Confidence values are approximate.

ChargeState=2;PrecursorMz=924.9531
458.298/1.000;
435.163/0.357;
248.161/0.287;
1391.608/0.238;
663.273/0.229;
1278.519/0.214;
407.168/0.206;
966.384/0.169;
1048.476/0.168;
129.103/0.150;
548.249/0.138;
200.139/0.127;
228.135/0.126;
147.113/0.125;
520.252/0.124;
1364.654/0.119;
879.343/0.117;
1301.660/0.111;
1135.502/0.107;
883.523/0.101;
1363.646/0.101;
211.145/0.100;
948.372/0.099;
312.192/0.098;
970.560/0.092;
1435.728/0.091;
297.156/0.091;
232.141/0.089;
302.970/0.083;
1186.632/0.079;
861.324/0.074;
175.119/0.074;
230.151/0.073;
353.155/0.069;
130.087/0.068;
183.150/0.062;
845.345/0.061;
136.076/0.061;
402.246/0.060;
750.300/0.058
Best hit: (-17.03)-QEGHLDSESPTNIPLTK 0.99
PTMs: cyclisation to pyroglutamate on the N-terminus; Formula: C79H125N21O30; Bond coverage: 10 of 16; Neutral mass: 1847.892 Da; Order taken from the database: Q1-H4, P10-N12, P14-L15
Assignments: y1 = 147.113; y2 = 248.161; y4 = 458.298; y8 = 883.523; y9 = 970.560; y11 = 1186.632; y12 = 1301.660; b4 = 435.163; b5 = 548.249; b6 = 663.273; b7 = 750.300; b8 = 879.343; b9 = 966.384; b12 = 1278.519; b13 = 1391.608; y1-H2O = 129.103; y1-NH3 = 130.087; y2-H2O = 230.151; b9-H2O = 948.372; a4 = 407.168; a5 = 520.252; internal-IP-CO = 183.150; internal-NI-CO = 200.139; internal-IP = 211.145; internal-NI = 228.135; internal-PLT = 312.192

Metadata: The material is from Homo sapiens. The sample: material: cell line; strain: OVCAR3. Enzyme used for proteolysis: trypsin. Fragmentation method: HCD.